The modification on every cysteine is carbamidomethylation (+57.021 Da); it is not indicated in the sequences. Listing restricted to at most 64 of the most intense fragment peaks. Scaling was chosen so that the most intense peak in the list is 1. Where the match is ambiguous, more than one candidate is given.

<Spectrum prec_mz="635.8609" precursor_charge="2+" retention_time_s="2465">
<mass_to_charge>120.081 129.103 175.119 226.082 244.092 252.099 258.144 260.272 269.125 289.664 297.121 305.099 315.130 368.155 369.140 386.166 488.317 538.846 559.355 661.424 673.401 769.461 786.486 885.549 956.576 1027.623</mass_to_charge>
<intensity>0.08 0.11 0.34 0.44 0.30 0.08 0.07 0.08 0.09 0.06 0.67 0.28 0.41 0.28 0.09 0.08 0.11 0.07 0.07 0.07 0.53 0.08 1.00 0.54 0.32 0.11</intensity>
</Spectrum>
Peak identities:
y1	175.12
b2-H2O	226.08
b2	244.09
b3-H2O	297.12
b3	315.13
b4-H2O	368.16
b4-NH3	369.14
b4	386.17
y4	488.32
y5	559.36
y6	673.40
y7-NH3	769.46
y7	786.49
y8	885.55
y10	1027.62
Putative IDs:
1. ENAAVLNASILR: almost certain
PTMs: none; Formula: C54H95N17O18; Precursor mass error: +2.5 ppm; Bond coverage: 8 of 11; Taxon: Sordaria macrospora; Neutral mass: 1269.707 Da

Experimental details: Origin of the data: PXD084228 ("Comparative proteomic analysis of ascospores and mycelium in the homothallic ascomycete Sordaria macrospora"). Organism: Sordaria macrospora. Conditions of this sample: genotype: wild type; medium: SWG medium. Proteolytic enzyme: trypsin. Instrument = Q Exactive HF; fragmentation = HCD.